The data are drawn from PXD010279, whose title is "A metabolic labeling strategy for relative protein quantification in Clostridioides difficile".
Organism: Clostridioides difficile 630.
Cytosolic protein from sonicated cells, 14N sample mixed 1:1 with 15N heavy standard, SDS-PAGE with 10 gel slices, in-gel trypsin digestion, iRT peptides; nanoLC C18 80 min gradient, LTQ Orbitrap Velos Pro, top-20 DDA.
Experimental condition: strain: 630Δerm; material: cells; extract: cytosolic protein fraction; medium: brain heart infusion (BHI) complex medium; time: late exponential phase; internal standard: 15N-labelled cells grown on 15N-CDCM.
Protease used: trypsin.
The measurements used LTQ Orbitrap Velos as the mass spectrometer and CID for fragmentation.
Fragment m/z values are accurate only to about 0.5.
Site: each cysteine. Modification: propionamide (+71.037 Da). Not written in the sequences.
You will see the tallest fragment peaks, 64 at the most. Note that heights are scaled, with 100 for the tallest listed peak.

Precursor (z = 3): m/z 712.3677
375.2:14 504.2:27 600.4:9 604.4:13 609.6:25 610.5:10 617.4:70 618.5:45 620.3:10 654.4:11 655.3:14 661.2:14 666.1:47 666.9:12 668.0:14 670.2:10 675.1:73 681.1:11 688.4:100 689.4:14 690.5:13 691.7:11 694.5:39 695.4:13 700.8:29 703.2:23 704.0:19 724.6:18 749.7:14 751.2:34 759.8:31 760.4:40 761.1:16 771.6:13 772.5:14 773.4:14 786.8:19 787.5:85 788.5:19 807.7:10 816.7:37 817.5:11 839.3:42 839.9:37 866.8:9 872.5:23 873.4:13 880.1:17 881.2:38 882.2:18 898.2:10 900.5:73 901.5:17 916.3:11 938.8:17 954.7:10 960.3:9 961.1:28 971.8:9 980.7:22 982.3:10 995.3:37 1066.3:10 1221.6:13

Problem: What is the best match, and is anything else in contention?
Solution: GNSDEEKFQSLLVAIEDLK, probability 99%

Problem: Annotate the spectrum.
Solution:
- y3, 375.2
- y4, 504.2
- y5, 617.4
- b12++, 675.1
- y6, 688.4
- y6 13C, 689.4
- b13++, 724.6
- b14++, 759.8
- y7, 787.5
- y7 13C, 788.5
- b15++, 816.7
- b16++, 881.2
- y8, 900.5
- y8 13C, 901.5
- b17++ or y16++, 938.8
- b18++, 995.3

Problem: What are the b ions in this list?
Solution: b12, b13, b14, b15, b16 and b18.